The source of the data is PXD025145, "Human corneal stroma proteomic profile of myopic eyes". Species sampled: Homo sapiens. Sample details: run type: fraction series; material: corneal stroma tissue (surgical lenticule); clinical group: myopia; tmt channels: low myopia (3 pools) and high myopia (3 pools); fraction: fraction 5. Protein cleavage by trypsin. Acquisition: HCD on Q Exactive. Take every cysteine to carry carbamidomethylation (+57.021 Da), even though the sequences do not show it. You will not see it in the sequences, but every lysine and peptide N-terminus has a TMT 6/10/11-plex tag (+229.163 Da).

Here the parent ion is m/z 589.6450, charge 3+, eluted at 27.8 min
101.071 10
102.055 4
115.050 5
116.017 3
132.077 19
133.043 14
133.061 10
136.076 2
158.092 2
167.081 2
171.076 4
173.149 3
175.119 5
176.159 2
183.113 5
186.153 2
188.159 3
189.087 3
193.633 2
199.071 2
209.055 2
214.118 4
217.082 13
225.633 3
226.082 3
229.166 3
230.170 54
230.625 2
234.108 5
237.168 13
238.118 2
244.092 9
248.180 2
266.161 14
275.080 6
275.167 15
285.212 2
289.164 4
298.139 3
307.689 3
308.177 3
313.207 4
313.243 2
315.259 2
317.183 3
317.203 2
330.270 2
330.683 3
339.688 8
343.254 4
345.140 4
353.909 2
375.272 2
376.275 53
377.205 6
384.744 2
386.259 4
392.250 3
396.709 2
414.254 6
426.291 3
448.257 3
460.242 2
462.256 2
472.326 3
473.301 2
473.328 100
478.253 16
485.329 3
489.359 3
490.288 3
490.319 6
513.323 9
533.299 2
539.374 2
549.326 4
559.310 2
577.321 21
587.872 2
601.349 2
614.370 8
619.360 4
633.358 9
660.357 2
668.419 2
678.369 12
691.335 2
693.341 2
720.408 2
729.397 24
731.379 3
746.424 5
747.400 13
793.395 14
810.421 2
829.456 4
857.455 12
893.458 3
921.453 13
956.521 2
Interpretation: M[Oxidation]TVTDQVNCPK
Probability correct: 99%
Mods: oxidation on M1; Molecular formula: C68[13C]8H129N17[15N]2O24S2; Error: +1.3 ppm; Intensity explained: 66%; Cleavages seen: 10 of 10; From protein: Apolipoprotein D (APOD, P05090); Location: 177-187; Species: Homo sapiens; Precursor neutral mass: 1765.913 Da; Order not shown by the fragments: none
Explained peaks:
imm Q 101.071
imm C(cam) 133.043
TD-CO internal 189.087
TD-H2O internal 199.071
VN internal 214.118
TD internal 217.082
tag ion 230.170
y2++ 237.168
DQ internal 244.092
NC internal 275.080
y3++ 317.183
TDQ internal 345.140
y1 376.275
b1 377.205
b2-CH4SO 414.254
b2-H2O 460.242
y2 473.328
b2 478.253
b3-CH4SO 513.323
a3 549.326
b3-H2O 559.310
b3 577.321
b4-CH4SO 614.370
y3 633.358
b4-H2O 660.357
b4 678.369
b5-CH4SO 729.397
y4 747.400
b5 793.395
b6-CH4SO 857.455
a6 893.458
b6 921.453
b7-CH4SO 956.521